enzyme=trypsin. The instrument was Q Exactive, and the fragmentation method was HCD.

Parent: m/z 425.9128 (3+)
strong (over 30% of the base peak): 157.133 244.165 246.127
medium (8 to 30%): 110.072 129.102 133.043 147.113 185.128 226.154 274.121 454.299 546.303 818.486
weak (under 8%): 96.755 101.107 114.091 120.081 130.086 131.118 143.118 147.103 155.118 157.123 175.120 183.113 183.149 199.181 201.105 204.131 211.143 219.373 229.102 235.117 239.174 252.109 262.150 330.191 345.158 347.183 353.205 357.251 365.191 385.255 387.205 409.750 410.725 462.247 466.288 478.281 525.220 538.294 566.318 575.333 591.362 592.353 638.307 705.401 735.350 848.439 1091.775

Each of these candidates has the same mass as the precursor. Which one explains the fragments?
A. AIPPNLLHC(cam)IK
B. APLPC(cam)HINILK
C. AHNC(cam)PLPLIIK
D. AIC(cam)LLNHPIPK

D (AIC(cam)LLNHPIPK). The number of matched b and y ions is 3 for A, 2 for B, 1 for C and 13 for D.

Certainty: 99%
Peak identities:
  101.11 imm(K)
  110.07 imm(H)
  129.10 y1-18
  130.09 y1-17
  133.04 imm(C(cam))
  147.11 y1
  157.13 a2
  183.15 internal-PI-28
  185.13 b2
  211.14 internal-PI
  226.15 y2-18
  235.12 internal-HP
  244.17 y2
  246.13 internal-IC(cam)-28
  252.11 internal-NH
  274.12 internal-IC(cam)
  345.16 b3
  353.21 y6(2+)
  357.25 y3
  365.19 internal-LNH
  387.21 internal-IC(cam)L
  409.75 y7(2+)
  454.30 y4
  462.25 internal-LNHP
  466.29 y8(2+)
  546.30 y9(2+)
  591.36 y5
  705.40 y6
  818.49 y7